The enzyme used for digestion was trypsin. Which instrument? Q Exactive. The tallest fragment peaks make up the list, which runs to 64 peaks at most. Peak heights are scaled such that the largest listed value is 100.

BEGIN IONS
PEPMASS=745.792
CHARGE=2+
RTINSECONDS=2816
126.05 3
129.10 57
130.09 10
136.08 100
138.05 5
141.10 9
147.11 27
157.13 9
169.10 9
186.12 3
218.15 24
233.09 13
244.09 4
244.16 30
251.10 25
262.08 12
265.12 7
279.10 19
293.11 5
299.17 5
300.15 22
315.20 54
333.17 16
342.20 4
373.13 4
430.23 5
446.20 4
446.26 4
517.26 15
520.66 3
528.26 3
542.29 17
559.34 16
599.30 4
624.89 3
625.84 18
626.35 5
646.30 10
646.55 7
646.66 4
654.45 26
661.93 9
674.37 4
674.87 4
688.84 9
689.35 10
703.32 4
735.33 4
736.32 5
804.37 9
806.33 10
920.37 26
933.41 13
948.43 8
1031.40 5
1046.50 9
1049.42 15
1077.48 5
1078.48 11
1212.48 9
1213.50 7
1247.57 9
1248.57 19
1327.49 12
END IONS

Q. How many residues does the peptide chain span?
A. Its length is 12 residues.

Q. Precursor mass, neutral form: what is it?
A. The value is 1489.569 Da, the product of (m/z − 1.00728) and 2.

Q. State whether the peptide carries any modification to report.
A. Yes. Reportable: carbamidomethylation on C6.

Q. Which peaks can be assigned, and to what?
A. 147.11 = y1, 218.15 = y2, 315.20 = y3, 430.23 = y4, 517.26 = y5, 646.30 = y6, 806.33 = y7, 920.37 = y8, 1049.42 = y9, 1212.48 = y10, 1327.49 = y11, 279.10 = b2, 129.10 = y1-H2O, 130.09 = y1-NH3, 1031.40 = y9-H2O, 251.10 = a2, 141.10 = PA-CO internal, 169.10 = PA internal, 244.09 = EN internal, 265.12 = YE-CO internal, 293.11 = YE internal, 136.08 = immonium Y

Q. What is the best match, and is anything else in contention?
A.
#1 YDYENC[+57.0215]ESDPAK: 99%
Probably mixed in: AINM[+15.9949]LETGETGDPK [z=2] - 244.16 = y2, 299.17 = b3, 446.20 = b4, 703.32 = y7, 804.37 = y8, 933.41 = y9, 1046.50 = y10